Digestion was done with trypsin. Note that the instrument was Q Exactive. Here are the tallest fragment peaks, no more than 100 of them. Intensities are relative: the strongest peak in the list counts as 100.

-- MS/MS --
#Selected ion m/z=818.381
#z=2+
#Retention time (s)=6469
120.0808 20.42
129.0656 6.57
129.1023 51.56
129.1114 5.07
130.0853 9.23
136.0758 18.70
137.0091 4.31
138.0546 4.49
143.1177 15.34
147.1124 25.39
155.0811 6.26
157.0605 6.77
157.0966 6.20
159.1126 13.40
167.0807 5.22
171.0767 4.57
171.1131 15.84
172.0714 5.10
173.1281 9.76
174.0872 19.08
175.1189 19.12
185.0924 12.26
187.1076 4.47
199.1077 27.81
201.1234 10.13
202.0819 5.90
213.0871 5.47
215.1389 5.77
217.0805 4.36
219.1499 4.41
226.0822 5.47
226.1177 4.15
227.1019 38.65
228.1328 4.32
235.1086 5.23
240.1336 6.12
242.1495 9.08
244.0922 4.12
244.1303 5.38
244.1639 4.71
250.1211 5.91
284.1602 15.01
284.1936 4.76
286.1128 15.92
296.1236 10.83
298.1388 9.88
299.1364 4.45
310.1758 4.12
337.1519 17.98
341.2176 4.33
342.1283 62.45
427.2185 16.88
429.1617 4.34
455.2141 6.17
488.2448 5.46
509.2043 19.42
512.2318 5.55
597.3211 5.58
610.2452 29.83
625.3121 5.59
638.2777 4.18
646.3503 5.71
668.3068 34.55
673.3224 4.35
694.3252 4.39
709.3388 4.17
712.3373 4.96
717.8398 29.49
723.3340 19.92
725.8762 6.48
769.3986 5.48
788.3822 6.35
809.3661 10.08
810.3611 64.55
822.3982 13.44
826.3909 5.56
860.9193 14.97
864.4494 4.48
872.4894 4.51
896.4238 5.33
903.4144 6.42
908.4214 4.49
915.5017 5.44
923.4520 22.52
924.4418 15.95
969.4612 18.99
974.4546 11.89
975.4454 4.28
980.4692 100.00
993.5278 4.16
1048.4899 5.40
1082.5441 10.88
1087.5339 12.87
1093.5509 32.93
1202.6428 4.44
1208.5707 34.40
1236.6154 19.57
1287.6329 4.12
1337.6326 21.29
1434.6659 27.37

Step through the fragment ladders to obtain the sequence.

Precursor m/z 818.381 at 2+ works out to 1634.747 Da neutral mass.

y ions: C-terminus first, starting mass water plus a proton (19.018):
y1 147.1124: +128.0946 = K
y2 250.1211: +103.0087 = C
y3 337.1519: +87.0308 = S
y5 509.2043: +172.0524 = maybe D + G; order not shown
y6 610.2452: +101.0409 = T
y7 723.3340: +113.0888 = L/I
y8 810.3611: +87.0271 = S
y9 923.4520: +113.0909 = L/I
y10 980.4692: +57.0172 = G
y11 1093.5509: +113.0817 = L/I
y12 1208.5707: +115.0198 = D
y13 1337.6326: +129.0619 = E
y14 1434.6659: +97.0333 = P
From: last y ion; to: whole peptide (MH+); difference: 201.09 = maybe N + S; order not shown

b ladder from the N-terminus, baseline proton = 1.007:
b2 202.0819: +201.0746 = maybe N + S; order not shown
b3 299.1364: +97.0545 = P
b? 826.3909: +527.2545 = a stretch of undetermined residues

That gives [201.0746]PEDLGLSLT[172.0524]SCK; these steps do not settle the rest. L stands for leucine or isoleucine, which have the same mass.

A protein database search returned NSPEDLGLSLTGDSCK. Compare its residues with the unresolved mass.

201.0746: NS, 201.075 by calculation
172.0524: GD, 172.048 by calculation
Whole peptide: calculated 1634.746 Da, measured 1634.747.

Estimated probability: 99%
Peak annotations:
147.1124,y1+
250.1211,y2+
337.1519,y3+
509.2043,y5+
610.2452,y6+
723.3340,y7+
810.3611,y8+
923.4520,y9+
980.4692,y10+
1093.5509,y11+
1208.5707,y12+
1337.6326,y13+
1434.6659,y14+
717.8398,y14++
202.0819,b2+
299.1364,b3+
826.3909,b8+
129.1023,y1-H2O+
130.0853,y1-NH3+
709.3388,y14-NH3++
638.2777,b6-H2O+
174.0872,a2+
809.3661,p-H2O++
284.1936,internal LGL
342.1283,internal PED
429.1617,internal SPED
455.2141,internal PEDL
512.2318,internal PEDLG